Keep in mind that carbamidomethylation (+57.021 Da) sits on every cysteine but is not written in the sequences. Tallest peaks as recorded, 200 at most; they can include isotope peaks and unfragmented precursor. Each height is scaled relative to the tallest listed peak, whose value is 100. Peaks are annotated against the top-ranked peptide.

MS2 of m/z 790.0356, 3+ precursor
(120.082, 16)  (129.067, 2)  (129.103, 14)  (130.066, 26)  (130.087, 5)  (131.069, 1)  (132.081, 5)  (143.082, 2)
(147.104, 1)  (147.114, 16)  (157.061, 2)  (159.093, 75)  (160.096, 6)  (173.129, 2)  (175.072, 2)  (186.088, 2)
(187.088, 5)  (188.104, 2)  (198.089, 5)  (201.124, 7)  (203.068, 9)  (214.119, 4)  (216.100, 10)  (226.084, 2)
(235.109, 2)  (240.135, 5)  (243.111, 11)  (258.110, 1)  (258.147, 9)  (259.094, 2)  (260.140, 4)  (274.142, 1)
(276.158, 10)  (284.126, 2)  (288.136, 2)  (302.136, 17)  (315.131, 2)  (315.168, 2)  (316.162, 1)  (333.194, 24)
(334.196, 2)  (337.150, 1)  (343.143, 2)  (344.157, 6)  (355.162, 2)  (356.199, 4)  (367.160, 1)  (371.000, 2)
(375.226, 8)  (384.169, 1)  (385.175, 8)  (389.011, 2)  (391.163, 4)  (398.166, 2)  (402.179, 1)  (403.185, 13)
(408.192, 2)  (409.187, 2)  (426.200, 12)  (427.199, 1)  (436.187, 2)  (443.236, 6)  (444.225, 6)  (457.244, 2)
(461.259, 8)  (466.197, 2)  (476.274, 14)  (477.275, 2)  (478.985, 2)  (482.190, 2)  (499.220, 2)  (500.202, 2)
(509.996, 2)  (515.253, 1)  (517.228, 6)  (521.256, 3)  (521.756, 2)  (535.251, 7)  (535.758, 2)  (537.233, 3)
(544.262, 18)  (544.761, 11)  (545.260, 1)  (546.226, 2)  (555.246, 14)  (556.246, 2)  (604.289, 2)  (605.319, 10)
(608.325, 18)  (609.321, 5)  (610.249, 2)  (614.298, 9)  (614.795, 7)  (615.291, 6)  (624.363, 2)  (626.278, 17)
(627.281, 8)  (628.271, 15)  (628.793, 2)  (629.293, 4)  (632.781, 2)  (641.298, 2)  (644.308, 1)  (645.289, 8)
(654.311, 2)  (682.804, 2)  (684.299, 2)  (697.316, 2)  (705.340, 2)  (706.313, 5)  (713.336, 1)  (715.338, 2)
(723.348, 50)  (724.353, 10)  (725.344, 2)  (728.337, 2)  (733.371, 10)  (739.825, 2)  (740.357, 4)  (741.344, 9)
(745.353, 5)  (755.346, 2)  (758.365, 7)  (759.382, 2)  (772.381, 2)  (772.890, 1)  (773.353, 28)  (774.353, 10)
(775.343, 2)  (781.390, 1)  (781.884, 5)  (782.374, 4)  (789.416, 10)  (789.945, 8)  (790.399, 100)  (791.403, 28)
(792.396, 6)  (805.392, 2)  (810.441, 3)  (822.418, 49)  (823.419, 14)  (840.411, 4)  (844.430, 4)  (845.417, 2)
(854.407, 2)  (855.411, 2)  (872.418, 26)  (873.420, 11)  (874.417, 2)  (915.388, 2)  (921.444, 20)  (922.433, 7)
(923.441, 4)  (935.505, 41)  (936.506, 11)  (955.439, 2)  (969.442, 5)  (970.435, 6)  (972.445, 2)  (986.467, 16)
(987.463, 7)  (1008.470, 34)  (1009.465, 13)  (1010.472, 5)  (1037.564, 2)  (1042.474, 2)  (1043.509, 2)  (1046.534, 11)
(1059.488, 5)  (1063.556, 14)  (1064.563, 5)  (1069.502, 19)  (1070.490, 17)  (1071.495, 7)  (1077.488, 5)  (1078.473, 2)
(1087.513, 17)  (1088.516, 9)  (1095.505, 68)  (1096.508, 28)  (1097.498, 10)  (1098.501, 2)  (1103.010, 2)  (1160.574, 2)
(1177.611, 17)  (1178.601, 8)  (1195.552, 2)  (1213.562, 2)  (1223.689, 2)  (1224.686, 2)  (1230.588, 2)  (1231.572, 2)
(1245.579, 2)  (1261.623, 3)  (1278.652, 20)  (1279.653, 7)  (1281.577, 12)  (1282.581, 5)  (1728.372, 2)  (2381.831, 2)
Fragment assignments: 159.093 immonium W; 1095.505 y10; 1008.470 y9; 1096.508 y10 13C; 773.353 b7; 872.418 b8; 130.066 y2-NH3++; 921.444 y8; 1069.502 b10-H2O; 544.262 b10++; 626.278 b6; 1087.513 b10; 1070.490 b10-NH3; 147.114 y1; 986.467 b9; 120.082 immonium F; 555.246 b5; 476.274 y4; 129.103 y1-H2O; 1009.465 y9 13C; 1281.577 y11; 426.200 b4; 873.420 b8 13C; 544.761 b10++ 13C; 216.100 int(NT); 605.319 y5; 774.353 b7 13C; 276.158 y2; 733.371 y6; 1088.516 b10 13C; 258.147 y2-H2O; 627.281 b6 13C; 375.226 y3; 535.251 b10-H2O++; 201.124 int(TV); 1071.495 b10-NH3 13C; 987.463 b9 13C; 160.096 immonium W 13C; 1282.581 y11 13C; 130.087 y1-NH3; 198.089 int(NT-H2O); 1010.472 y9 13C2; 745.353 a7; 969.442 b9-NH3; 1077.488 y10-H2O; 214.119 int(VN); 260.140 int(TW-CO); 844.430 a8; 537.233 b5-H2O; 755.346 b7-H2O; 628.793 b11-NH3++; 854.407 b8-H2O; 186.088 int(GQ); 175.072 int(SS); 157.061 int(SS-H2O); 288.136 int(TW); 408.192 b4-H2O; 188.104 int(NT-CO); 739.825 y13-H2O++; 315.168 int(DKA); 641.298 y11++; 682.804 y12-H2O++; 556.246 b5 13C; 355.162 b3; 874.417 b8 13C2; 173.129 int(TV-CO); 632.781 y11-NH3++; 315.131 int(GQE); 772.381 y7-H2O; 477.275 y4 13C; 1078.473 y10-NH3; 855.411 b8-H2O 13C; 715.338 b13-H2O++; 402.179 int(NTW); 258.110 int(QE); 545.260 b10++ 13C2; 337.150 b3-H2O; 384.169 int(NTW-H2O)
What it could be: {"[Gln->pyro-Glu]-QDKAEAFVNTWSSMGQETVEK": 0.99}
Elemental formula: C102H154N26O37S; Matched intensity: 48%; Bonds covered: 17 of 20; From protein: COMM domain-containing protein 10 (COMMD10, Q9Y6G5); Protein positions: 103-123; Species: Homo sapiens; Residues whose order the peaks leave open: Q1-K3, M14-G15
Likely co-fragmented peptide: SDVTNQLVDFQWK, 2+, precursor 790.40. Ions: 203.068 b2; 302.136 b3; 333.194 y2; 403.185 b4; 517.228 b5; 608.325 y4; 645.289 b6; 723.348 y5; 822.418 y6; 935.505 y7; 1177.611 y9; 1278.652 y10

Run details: Sample from Homo sapiens. The protein sample was treated with trypsin for digestion. Tandem mass spectra were obtained by HCD.